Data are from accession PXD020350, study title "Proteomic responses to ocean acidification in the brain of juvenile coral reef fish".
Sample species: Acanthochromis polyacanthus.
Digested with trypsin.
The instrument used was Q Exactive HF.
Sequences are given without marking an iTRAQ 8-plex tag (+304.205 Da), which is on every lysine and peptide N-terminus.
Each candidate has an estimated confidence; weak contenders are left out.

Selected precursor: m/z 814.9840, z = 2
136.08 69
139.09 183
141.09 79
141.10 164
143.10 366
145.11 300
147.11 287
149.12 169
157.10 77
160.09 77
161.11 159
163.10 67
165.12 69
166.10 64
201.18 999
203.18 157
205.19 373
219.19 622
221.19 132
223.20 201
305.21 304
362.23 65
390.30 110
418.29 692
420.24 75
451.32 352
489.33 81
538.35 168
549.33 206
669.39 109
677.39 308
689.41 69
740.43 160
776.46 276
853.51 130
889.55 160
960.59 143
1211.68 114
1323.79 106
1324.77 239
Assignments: 451.32 = y(1) +K | 538.35 = y(2) +S | 669.39 = y(3) +M | 740.43 = y(4) +A | 853.51 = y(5) +I | 1211.68 = y(8) +MQV | 418.29 = b(1) +L | 549.33 = b(2) +M | 677.39 = b(3) +Q | 776.46 = b(4) +V | 889.55 = b(5) +I | 960.59 = b(6) +A | 390.30 = a(1) | 305.21 = intact tag
Proposed peptide: LMQVIAMSK (highly likely); or IMQVIAMSK (less likely)
I/L variants: identical fragment masses.
Calculated monoisotopic mass: 1627.9615 Da
Precursor mass error: -4.9 ppm
Matched intensity: 38%
Measured neutral mass: 1627.953 Da
Residues the ladder does not order: none